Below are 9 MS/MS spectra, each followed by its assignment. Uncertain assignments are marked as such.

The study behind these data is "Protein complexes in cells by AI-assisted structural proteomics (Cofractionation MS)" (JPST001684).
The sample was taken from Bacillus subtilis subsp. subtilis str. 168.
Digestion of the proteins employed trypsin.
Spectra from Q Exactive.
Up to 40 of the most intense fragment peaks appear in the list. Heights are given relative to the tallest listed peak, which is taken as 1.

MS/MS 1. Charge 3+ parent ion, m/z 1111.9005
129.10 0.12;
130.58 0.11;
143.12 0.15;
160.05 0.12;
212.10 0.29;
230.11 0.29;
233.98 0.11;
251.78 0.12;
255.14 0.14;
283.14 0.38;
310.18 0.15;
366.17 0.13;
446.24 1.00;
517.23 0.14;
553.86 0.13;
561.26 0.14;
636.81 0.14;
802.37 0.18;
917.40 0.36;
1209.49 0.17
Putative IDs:
#1 AGTATDATIQSLLPHLEKDDILIDGGNTYYK (confidence 0.60)
#2 other (confidence 0.40)
Measured neutral mass: 3332.680 Da
Fragment matches: y1-H2O at 129.10; b3-H2O at 212.10; b3 at 230.11; b4-H2O at 283.14; y2 at 310.18; b6 at 517.23; y7 at 802.37; y8 at 917.40

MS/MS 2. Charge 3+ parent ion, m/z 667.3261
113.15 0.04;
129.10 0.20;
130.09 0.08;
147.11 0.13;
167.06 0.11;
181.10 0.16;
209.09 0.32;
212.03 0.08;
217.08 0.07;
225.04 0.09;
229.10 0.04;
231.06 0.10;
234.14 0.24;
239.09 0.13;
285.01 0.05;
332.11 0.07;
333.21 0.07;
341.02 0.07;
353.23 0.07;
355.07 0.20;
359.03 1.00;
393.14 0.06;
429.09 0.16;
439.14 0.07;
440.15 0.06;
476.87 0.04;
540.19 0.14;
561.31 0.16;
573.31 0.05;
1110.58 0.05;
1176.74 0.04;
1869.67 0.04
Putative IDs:
#1 EPDDTPVRLTDEAPMVSK (confidence 0.60)
#2 other (confidence 0.40)
Measured neutral mass: 1998.956 Da
Fragment matches: y1-H2O at 129.10; y1-NH3 at 130.09; y1 at 147.11; b2-H2O at 209.09; y2 at 234.14; int DDT at 332.11; y3 at 333.21; int PVR at 353.23; b4-H2O at 439.14; b5-H2O at 540.19; y5 at 561.31

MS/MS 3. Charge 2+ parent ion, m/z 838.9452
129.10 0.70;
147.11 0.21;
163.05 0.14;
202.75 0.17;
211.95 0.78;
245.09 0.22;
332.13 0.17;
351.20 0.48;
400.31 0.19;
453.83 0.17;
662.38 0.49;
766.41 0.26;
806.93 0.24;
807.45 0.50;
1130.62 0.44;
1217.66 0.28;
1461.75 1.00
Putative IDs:
#1 KSPM(+15.99)SPWGKPTLGFK (confidence 0.90)
PTMs: oxidation on M4
Backbone bonds with an ion: 6 of 14
Measured neutral mass: 1675.876 Da
Fragment matches: y1-H2O at 129.10; y1 at 147.11; int PM(+15.99) at 245.09; int SPM(+15.99) at 332.13; y3 at 351.20; y6 at 662.38; y10 at 1130.62; y11 at 1217.66; y13 at 1461.75

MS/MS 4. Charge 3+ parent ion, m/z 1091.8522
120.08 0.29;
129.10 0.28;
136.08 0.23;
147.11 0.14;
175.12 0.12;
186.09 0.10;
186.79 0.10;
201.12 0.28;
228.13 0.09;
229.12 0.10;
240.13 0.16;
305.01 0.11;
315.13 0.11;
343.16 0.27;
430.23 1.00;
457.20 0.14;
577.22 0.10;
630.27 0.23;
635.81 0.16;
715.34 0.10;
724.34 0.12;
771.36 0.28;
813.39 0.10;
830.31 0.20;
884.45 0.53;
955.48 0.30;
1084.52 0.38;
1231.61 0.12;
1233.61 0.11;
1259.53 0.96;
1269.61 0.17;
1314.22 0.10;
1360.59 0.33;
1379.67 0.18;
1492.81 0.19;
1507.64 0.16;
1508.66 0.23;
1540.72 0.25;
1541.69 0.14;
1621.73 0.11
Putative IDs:
#1 DIERDAALAENAGVDILFTPDAHDMYPGEK (confidence 0.90)
PTMs: none
Backbone bonds with an ion: 13 of 29
Measured neutral mass: 3272.535 Da
Fragment matches: imm. F at 120.08; y1-H2O at 129.10; imm. Y at 136.08; y1 at 147.11; int NA at 186.09; a2 at 201.12; int AGV at 228.13; b2 at 229.12; int AEN at 315.13; int AGVD at 343.16; y4 at 430.23; y11++ at 630.27; y6 at 724.34; b7 at 771.36; b8 at 884.45; b9 at 955.48; b10 at 1084.52; y11 at 1259.53; b12 at 1269.61; y12 at 1360.59; y13 at 1507.64; b15 at 1540.72

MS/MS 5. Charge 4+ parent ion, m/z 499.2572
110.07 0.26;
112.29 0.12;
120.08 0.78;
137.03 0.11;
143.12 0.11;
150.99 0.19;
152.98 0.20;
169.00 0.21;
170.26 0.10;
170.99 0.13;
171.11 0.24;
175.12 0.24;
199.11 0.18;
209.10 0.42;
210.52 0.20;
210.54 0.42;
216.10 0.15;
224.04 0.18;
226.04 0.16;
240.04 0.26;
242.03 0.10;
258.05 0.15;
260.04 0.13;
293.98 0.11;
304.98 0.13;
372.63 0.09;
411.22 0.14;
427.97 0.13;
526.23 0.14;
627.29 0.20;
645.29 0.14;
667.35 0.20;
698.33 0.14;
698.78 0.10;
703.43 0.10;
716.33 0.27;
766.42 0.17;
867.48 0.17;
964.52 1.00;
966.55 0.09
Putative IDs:
#1 HATSFTAVTNPTVNSYKR (confidence 0.90)
PTMs: none
Backbone bonds with an ion: 8 of 17
Measured neutral mass: 1993.000 Da
Fragment matches: imm. H at 110.07; imm. F at 120.08; int AV-CO at 143.12; int AV at 171.11; y1 at 175.12; int PT at 199.11; b2 at 209.10; int TN at 216.10; b5-H2O at 526.23; b6-H2O at 627.29; b6 at 645.29; y5 at 667.35; b7-H2O at 698.33; b7 at 716.33; y6 at 766.42; y7 at 867.48; y8 at 964.52

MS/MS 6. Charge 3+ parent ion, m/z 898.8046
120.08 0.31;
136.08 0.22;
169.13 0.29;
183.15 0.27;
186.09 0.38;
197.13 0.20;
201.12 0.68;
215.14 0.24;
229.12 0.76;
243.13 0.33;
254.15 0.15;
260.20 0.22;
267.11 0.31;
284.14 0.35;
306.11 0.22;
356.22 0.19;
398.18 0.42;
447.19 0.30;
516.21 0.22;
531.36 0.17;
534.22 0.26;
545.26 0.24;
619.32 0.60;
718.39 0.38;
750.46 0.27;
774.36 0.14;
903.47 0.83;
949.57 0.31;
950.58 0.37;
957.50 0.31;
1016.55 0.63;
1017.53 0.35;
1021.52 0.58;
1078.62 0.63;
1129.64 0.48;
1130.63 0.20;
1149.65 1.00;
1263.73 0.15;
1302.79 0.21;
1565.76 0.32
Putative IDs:
#1 HEPVGVVGQIIPWNFPLLM(+15.99)AM(+15.99)WK (confidence 0.90)
PTMs: oxidation on M19 and oxidation on M21
Backbone bonds with an ion: 7 of 22
Measured neutral mass: 2693.392 Da
Fragment matches: imm. F at 120.08; b2 at 267.11; int PWN at 398.18; b6 at 619.32; b7 at 718.39; b9 at 903.47; b10 at 1016.55; y8 at 1021.52; b11 at 1129.64; y12 at 1565.76

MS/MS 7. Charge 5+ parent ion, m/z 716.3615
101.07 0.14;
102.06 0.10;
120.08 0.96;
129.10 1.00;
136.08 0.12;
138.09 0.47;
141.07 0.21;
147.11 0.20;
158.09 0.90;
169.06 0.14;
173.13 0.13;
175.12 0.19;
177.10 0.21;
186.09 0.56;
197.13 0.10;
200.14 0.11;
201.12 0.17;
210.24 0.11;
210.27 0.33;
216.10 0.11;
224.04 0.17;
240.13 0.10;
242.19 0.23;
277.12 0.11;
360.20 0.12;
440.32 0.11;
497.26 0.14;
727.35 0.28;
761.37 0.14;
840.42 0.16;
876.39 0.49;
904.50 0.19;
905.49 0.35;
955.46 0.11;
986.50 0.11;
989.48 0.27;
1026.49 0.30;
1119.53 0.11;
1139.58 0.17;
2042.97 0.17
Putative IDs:
#1 NADDMVIKVPPGTVVTDDDTKQVIADLTEHGQR (confidence 0.90)
PTMs: none
Backbone bonds with an ion: 10 of 32
Measured neutral mass: 3576.771 Da
Fragment matches: imm. Q at 101.07; imm. E at 102.06; a2 at 158.09; b2-NH3 at 169.06; y1 at 175.12; b2 at 186.09; y3 at 360.20; y4 at 497.26; y6 at 727.35; y7 at 840.42; y8 at 955.46; b9 at 986.50; y9 at 1026.49; y10 at 1139.58

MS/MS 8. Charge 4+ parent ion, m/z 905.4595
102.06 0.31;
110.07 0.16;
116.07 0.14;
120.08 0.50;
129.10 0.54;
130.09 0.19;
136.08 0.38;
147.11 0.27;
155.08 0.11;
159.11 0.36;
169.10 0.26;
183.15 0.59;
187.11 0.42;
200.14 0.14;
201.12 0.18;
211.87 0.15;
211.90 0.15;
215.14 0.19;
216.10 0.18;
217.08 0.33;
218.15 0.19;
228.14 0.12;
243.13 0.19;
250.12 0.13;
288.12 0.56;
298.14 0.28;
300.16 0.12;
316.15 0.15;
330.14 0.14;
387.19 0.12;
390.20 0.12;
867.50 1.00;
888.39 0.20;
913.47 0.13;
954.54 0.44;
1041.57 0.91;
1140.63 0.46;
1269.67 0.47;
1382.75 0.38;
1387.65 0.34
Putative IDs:
#1 VSEALSEKLDEADPISQNYFLEVSSPGAERPLK (confidence 0.90)
PTMs: none
Backbone bonds with an ion: 11 of 32
Measured neutral mass: 3617.809 Da
Fragment matches: imm. E at 102.06; imm. F at 120.08; y1-H2O at 129.10; y1-NH3 at 130.09; imm. Y at 136.08; y1 at 147.11; int PG at 155.08; a2 at 159.11; b2-H2O at 169.10; b2 at 187.11; int LS at 201.12; int LE-CO at 215.14; int SQ at 216.10; int SE at 217.08; int LE at 243.13; int SEA at 288.12; b3-H2O at 298.14; b3 at 316.15; int SQN at 330.14; b4 at 387.19; int FLE at 390.20; y8 at 867.50; y9 at 954.54; y10 at 1041.57; y11 at 1140.63; y12 at 1269.67; y13 at 1382.75; b13 at 1387.65

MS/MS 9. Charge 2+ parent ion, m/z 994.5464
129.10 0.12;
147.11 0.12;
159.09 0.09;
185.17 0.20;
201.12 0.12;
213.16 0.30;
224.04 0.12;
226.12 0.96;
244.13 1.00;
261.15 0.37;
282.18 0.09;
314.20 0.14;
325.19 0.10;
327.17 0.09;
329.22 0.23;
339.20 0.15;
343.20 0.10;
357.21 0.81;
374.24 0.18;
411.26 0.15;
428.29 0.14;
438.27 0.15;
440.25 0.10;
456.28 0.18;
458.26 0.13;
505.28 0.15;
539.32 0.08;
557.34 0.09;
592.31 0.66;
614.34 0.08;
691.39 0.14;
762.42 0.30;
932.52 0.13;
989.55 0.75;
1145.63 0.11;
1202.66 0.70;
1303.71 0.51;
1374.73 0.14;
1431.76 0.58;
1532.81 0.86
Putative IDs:
#1 GSVLVTGATGGVGGIAVSMLNK (confidence 0.99)
PTMs: none
Backbone bonds with an ion: 17 of 21
Measured neutral mass: 1987.078 Da
Fragment matches: y1-H2O at 129.10; y1 at 147.11; int VL-CO at 185.17; int VT at 201.12; int VL at 213.16; b3-H2O at 226.12; b3 at 244.13; y2 at 261.15; a4 at 329.22; b4-H2O at 339.20; b4 at 357.21; y3 at 374.24; a5 at 428.29; b5-H2O at 438.27; b5 at 456.28; y4 at 505.28; b6-H2O at 539.32; b6 at 557.34; y5 at 592.31; b7 at 614.34; y6 at 691.39; y7 at 762.42; y9 at 932.52; y10 at 989.55; y12 at 1145.63; y13 at 1202.66; y14 at 1303.71; y15 at 1374.73; y16 at 1431.76; y17 at 1532.81